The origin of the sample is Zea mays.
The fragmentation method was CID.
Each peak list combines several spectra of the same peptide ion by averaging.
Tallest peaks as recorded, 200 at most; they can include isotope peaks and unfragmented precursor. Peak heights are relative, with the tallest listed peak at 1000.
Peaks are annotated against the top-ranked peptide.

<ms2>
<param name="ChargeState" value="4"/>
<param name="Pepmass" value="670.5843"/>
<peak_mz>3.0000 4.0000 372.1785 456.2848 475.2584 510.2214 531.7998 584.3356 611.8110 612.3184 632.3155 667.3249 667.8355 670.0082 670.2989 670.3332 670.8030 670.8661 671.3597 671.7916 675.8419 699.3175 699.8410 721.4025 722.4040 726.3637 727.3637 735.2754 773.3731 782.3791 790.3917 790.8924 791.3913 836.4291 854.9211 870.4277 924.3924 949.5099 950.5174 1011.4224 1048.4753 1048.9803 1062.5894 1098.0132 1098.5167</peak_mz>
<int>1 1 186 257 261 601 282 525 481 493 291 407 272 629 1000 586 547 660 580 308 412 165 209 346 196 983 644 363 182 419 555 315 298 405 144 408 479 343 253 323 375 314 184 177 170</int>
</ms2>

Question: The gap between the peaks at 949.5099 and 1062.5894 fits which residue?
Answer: A residue mass of 113.0841, that of leucine or isoleucine (L/I), matches the observed gap of 113.0795.

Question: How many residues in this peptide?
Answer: Residue count: 24.

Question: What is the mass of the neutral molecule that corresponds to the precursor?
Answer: 2678.308 Da. Working: subtract the proton mass 1.00728 from the m/z, then multiply by 4.

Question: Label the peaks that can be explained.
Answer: 456.2848 -> y4 | 721.4025 -> y6 | 836.4291 -> y7 | 949.5099 -> y8 | 475.2584 -> y8++ | 1062.5894 -> y9 | 531.7998 -> y9++ | 611.8110 -> y10++ | 675.8419 -> y11++ | 726.3637 -> y12++ | 790.3917 -> y13++ | 699.3175 -> y18+++ | 1098.0132 -> y19++ | 372.1785 -> b4 | 584.3356 -> b6 | 1048.4753 -> b19++ | 667.3249 -> y11-NH3++ | 612.3184 -> y10++ isotope | 667.8355 -> y11-NH3++ isotope | 722.4040 -> y6 isotope | 790.8924 -> y13++ isotope | 791.3913 -> y13++ 2nd isotope | 950.5174 -> y8 isotope | 1048.9803 -> b19++ isotope | 1098.5167 -> y19++ isotope

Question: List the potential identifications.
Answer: TVGNIVTGDDQQTQC(cam)IIDHQALPR - almost certain

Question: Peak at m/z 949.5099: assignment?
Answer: The signal at m/z 949.5099 is annotated y8: the last 8 residues (IDHQALPR), charge 1+.

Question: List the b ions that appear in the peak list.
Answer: b4, b6 and b19.

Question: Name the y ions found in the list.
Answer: y4, y6, y7, y8, y9, y10, y11, y12, y13, y18 and y19.